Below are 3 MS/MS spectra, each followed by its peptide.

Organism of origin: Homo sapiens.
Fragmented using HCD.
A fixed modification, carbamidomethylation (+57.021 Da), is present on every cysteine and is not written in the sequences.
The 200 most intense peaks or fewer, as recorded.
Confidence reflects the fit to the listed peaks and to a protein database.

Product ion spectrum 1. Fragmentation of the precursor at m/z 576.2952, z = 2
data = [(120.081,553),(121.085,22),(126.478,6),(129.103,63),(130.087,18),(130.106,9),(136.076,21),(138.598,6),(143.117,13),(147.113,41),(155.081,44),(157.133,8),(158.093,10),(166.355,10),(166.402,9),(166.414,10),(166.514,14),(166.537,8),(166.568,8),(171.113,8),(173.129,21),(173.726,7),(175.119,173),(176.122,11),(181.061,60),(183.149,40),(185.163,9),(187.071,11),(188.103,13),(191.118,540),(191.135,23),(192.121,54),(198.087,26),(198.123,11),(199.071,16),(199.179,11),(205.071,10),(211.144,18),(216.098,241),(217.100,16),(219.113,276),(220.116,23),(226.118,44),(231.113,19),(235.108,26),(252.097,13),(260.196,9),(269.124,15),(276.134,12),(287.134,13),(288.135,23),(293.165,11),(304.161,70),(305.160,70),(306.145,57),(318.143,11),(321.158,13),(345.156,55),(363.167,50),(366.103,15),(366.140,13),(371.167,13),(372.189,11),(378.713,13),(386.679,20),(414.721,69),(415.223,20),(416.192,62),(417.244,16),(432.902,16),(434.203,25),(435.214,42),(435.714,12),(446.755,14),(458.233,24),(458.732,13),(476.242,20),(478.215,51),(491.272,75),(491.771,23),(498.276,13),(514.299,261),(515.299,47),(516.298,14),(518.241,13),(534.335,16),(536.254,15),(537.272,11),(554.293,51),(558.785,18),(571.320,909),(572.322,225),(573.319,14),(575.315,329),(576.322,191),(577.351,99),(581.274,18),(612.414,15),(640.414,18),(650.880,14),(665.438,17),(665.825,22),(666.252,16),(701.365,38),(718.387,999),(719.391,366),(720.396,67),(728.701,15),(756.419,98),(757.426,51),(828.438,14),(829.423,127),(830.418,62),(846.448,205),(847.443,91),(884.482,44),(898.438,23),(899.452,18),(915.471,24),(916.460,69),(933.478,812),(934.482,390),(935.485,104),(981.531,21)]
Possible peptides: {"AFSQFGPIER": "99%"}
Chemical formula: C53H78N14O15 | Organism: Homo sapiens
Fragment ions: 120.081 = immonium F, 121.085 = immonium F iso1, 155.081 = internal GP, 158.093 = y1-17, 175.119 = y1, 176.122 = y1 iso1, 183.149 = internal PI-28, 188.103 = internal SQ-28, 191.118 = a2, 192.121 = a2 iso1, 198.087 = internal SQ-18, 211.144 = internal PI, 216.098 = internal SQ, 217.100 = internal SQ iso1, 219.113 = b2, 220.116 = b2 iso1, 235.108 = internal FS, 276.134 = internal QF, 287.134 = y2-17, 288.135 = b3-18, 304.161 = y2, 306.145 = b3, 345.156 = internal FSQ-18, 363.167 = internal FSQ, 414.721 = y7-18^2, 415.223 = y7-18^2 iso1, 416.192 = b4-18, 417.244 = y3, 434.203 = b4, 458.233 = y8-18^2, 458.732 = y8-18^2 iso1, 514.299 = y4, 515.299 = y4 iso1, 516.298 = y4 iso2, 554.293 = y5-17, 571.320 = y5, 572.322 = y5 iso1, 581.274 = b5, 701.365 = y6-17, 718.387 = y6, 719.391 = y6 iso1, 720.396 = y6 iso2, 828.438 = y7-18, 829.423 = y7-17, 846.448 = y7, 847.443 = y7 iso1, 915.471 = y8-18, 916.460 = y8-17, 933.478 = y8, 934.482 = y8 iso1, 935.485 = y8 iso2

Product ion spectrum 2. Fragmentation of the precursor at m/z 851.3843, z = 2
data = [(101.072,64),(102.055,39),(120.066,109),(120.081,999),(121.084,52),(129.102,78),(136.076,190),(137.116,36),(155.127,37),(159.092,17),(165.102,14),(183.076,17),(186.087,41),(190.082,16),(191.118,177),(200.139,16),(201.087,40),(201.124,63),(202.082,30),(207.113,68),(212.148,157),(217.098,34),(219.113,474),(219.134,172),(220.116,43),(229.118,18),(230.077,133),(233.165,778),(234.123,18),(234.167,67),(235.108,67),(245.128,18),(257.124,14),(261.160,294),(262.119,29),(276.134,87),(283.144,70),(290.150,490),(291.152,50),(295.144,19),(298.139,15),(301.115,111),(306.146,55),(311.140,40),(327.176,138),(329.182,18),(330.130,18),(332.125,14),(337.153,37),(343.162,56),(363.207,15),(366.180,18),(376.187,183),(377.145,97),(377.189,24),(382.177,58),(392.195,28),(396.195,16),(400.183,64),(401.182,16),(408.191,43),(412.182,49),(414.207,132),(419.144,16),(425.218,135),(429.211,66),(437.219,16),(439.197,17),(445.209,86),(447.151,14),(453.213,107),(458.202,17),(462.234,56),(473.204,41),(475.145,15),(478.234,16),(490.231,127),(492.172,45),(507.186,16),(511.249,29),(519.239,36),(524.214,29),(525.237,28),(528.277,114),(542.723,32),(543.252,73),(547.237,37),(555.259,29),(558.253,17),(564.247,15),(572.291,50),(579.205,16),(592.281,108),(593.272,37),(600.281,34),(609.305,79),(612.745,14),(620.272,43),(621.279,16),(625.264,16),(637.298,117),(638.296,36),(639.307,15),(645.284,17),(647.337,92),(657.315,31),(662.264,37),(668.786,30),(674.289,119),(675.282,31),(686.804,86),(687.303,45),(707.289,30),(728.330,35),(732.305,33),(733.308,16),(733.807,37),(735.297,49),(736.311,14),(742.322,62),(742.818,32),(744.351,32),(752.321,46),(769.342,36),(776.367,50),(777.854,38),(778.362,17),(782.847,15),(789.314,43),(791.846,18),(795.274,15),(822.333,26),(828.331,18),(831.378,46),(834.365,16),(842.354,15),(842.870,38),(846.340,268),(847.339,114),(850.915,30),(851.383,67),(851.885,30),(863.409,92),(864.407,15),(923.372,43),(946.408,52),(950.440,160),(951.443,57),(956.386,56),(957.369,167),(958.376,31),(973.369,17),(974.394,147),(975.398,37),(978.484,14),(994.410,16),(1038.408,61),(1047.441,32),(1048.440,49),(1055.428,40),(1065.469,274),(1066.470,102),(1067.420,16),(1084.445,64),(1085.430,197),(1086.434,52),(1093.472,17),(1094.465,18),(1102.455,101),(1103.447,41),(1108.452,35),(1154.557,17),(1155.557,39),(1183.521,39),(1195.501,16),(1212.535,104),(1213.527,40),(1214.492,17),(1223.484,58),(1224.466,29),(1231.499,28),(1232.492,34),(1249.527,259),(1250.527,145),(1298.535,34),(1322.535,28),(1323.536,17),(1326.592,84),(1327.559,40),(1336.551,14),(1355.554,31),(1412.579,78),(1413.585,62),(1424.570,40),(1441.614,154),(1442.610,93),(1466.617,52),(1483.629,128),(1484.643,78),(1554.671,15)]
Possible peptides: {"FLDNFDSSEKDGQVT": "99%"}
Chemical formula: C73H108N18O29 | Organism: Homo sapiens
Fragment ions: 101.072 = immonium Q, 102.055 = y1-18, 120.066 = y1, 120.081 = immonium F, 121.084 = immonium F iso1, 186.087 = internal GQ, 201.124 = y2-18, 202.082 = internal DN-28, 219.134 = y2, 229.118 = internal LD, 230.077 = internal DN, 233.165 = a2, 234.123 = internal NF-28, 234.167 = a2 iso1, 261.160 = b2, 262.119 = internal NF, 301.115 = internal DGQ, 329.182 = y3-18, 343.162 = internal LDN, 376.187 = b3, 377.145 = internal DNF, 377.189 = b3 iso1, 400.183 = internal DGQV, 419.144 = internal DSSE, 429.211 = internal KDGQ, 462.234 = a4, 473.204 = b4-17, 490.231 = b4, 492.172 = internal DNFD, 519.239 = y5, 609.305 = a5, 620.272 = b5-17, 621.279 = b5-17 iso1, 637.298 = b5, 638.296 = b5 iso1, 647.337 = y6, 733.807 = b13-17^2, 735.297 = b6-17, 742.322 = b13^2, 742.818 = b13^2 iso1, 752.321 = b6, 769.342 = y14-17^2, 776.367 = y7, 777.854 = y14^2, 778.362 = y14^2 iso1, 782.847 = b14-18^2, 791.846 = b14^2, 822.333 = b7-17, 842.870 = precursor-17^2, 851.383 = precursor^2, 851.885 = precursor^2 iso1, 863.409 = y8, 864.407 = y8 iso1, 950.440 = y9, 951.443 = y9 iso1, 1038.408 = b9-17, 1048.440 = y10-17, 1055.428 = b9, 1065.469 = y10, 1066.470 = y10 iso1, 1183.521 = b10, 1195.501 = y11-17, 1212.535 = y11, 1298.535 = b11, 1326.592 = y12, 1424.570 = y13-17, 1441.614 = y13, 1442.610 = y13 iso1, 1466.617 = b13-17, 1483.629 = b13, 1484.643 = b13 iso1, 1554.671 = y14

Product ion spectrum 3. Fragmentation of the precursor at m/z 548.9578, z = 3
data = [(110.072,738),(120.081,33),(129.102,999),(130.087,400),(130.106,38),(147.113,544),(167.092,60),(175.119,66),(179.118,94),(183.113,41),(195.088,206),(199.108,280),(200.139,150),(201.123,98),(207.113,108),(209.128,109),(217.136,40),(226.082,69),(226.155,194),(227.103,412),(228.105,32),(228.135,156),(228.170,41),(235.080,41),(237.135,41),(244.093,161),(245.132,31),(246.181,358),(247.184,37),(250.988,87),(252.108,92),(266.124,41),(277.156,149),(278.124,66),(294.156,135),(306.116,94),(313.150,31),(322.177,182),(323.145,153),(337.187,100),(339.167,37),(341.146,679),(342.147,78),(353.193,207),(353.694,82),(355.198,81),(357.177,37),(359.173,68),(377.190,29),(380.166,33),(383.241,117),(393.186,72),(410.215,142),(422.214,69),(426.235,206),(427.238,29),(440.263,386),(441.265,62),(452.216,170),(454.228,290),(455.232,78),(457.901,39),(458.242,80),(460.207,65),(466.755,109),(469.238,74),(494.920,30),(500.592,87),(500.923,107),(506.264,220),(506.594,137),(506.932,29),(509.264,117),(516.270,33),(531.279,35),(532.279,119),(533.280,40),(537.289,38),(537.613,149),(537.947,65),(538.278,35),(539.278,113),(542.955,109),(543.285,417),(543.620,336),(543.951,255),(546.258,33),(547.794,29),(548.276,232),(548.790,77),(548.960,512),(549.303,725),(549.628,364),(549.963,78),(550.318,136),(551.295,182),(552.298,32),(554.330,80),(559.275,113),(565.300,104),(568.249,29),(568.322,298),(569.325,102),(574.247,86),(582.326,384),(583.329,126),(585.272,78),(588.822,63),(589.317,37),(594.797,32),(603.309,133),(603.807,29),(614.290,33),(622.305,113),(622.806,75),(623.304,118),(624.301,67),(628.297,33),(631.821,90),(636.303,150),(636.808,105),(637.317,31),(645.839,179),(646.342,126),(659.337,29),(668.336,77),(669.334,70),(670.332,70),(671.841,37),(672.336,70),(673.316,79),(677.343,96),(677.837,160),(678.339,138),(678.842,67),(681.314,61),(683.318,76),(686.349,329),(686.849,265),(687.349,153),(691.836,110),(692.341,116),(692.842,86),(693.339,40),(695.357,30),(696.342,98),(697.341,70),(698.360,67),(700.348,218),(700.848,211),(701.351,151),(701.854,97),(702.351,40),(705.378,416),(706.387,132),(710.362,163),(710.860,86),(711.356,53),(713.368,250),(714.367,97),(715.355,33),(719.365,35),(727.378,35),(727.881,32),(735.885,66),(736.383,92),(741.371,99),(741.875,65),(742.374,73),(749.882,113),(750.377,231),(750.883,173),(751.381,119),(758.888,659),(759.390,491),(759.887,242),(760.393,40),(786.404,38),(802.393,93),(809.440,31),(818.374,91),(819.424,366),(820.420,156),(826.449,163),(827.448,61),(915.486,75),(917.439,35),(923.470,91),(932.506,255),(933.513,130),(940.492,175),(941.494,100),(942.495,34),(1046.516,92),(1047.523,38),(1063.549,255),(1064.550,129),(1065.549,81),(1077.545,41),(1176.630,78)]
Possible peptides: {"KPENIMLNHQGHVK": "99%"}
Chemical formula: C71H117N23O20S | Organism: Homo sapiens
Fragment ions: 110.072 = immonium H, 129.102 = y1-18, 130.087 = y1-17, 130.106 = y1-18 iso1, 147.113 = y1, 167.092 = internal GH-28, 195.088 = internal GH, 199.108 = internal PE-28, 200.139 = internal NI-28, 209.128 = b2-17, 217.136 = internal IM-28, 226.082 = internal EN-18, 226.155 = b2, 227.103 = internal PE, 228.105 = internal PE iso1, 228.135 = internal NI, 228.170 = y2-18, 237.135 = internal HV, 244.093 = internal EN, 245.132 = internal IM, 246.181 = y2, 247.184 = y2 iso1, 252.108 = internal NH, 266.124 = internal HQ, 294.156 = internal GHV, 323.145 = internal HQG, 337.187 = b3-18, 339.167 = internal ENI-18, 341.146 = internal PEN, 342.147 = internal PEN iso1, 353.193 = y6^2, 353.694 = y6^2 iso1, 355.198 = b3, 357.177 = internal ENI, 359.173 = internal NIM, 380.166 = internal NHQ, 383.241 = y3, 410.215 = y7^2, 422.214 = internal QGHV, 440.263 = y4, 441.265 = y4 iso1, 452.216 = b4-17, 454.228 = internal PENI, 455.232 = internal PENI iso1, 458.242 = y8-17^2, 460.207 = internal HQGH, 466.755 = y8^2, 469.238 = b4, 506.264 = y13^3, 506.594 = y13^3 iso1, 506.932 = y13^3 iso2, 532.279 = y9^2, 539.278 = b9^2, 542.955 = precursor-18^3, 543.285 = precursor-17^3, 543.620 = precursor-17^3 iso1, 543.951 = precursor-17^3 iso2, 548.960 = precursor^3, 551.295 = y5-17, 552.298 = y5-17 iso1, 554.330 = a5, 565.300 = b5-17, 568.322 = y5, 569.325 = y5 iso1, 582.326 = b5, 583.329 = b5 iso1, 585.272 = internal PENIM, 588.822 = y10^2, 594.797 = b10-17^2, 603.309 = b10^2, 603.807 = b10^2 iso1, 623.304 = b11-17^2, 631.821 = b11^2, 645.839 = y11^2, 646.342 = y11^2 iso1, 691.836 = b12-17^2, 692.341 = b12-17^2 iso1, 692.842 = b12-17^2 iso2, 693.339 = b12-17^2 iso3, 695.357 = b6-18, 696.342 = b6-17, 697.341 = b6-17 iso1, 700.348 = b12^2, 700.848 = b12^2 iso1, 701.351 = b12^2 iso2, 701.854 = b12^2 iso3, 705.378 = y6, 706.387 = y6 iso1, 710.362 = y12^2, 710.860 = y12^2 iso1, 711.356 = y12^2 iso2, 713.368 = b6, 714.367 = b6 iso1, 741.371 = b13-17^2, 741.875 = b13-17^2 iso1, 742.374 = b13-17^2 iso2, 749.882 = b13^2, 750.377 = y13-17^2, 750.883 = y13-17^2 iso1, 751.381 = y13-17^2 iso2, 758.888 = y13^2, 759.390 = y13^2 iso1, 759.887 = y13^2 iso2, 760.393 = y13^2 iso3, 802.393 = y7-17, 819.424 = y7, 826.449 = b7, 827.448 = b7 iso1, 915.486 = y8-17, 923.470 = b8-17, 932.506 = y8, 933.513 = y8 iso1, 940.492 = b8, 941.494 = b8 iso1, 942.495 = b8 iso2, 1046.516 = y9-17, 1047.523 = y9-17 iso1, 1063.549 = y9, 1064.550 = y9 iso1, 1065.549 = y9 iso2, 1077.545 = b9, 1176.630 = y10